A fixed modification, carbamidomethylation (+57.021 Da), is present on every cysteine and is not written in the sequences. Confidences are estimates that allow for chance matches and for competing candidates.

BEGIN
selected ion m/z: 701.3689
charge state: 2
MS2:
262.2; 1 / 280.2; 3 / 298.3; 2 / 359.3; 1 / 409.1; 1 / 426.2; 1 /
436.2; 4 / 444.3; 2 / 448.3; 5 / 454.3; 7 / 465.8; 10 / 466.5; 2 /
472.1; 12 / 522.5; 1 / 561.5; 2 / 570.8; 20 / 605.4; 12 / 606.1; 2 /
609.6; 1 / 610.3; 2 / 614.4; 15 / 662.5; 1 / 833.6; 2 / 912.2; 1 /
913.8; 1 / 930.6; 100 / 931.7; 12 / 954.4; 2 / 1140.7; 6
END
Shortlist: {"SSSPIPGNTISVSR": "99%"}
Mods: none
Molecular formula: C58H100N18O22
Calculated mass: 1400.7260 Da
Precursor mass error: -1.9 ppm
Explained intensity: 82%
Bonds covered: 8 of 13
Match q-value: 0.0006
Protein: Ribonuclease J1 (rnjA, Q45493)
Species: Bacillus subtilis
Specificity: one end was not made by the enzyme
Annotated peaks:
- b4, 359.3
- a5, 444.3
- y4, 448.3
- b5-18, 454.3
- y9^2, 465.8
- y5, 561.5
- y11^2, 570.8
- y12-18^2, 605.4
- y12^2, 614.4
- y6, 662.5
- y8, 833.6
- y9, 930.6
- y9 iso1, 931.7

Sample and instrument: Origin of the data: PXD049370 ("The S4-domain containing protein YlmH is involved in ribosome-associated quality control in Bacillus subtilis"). The sample material stems from Bacillus subtilis subsp. subtilis str. 168. Experimental condition: strain: 168; material: cells; medium: LB; extract: anti-FLAG affinity pull-down, in-gel tryptic digest. Digestion protease: trypsin. Note that the instrument was Q Exactive Plus. The fragment scans are low resolution (about ±0.5 m/z).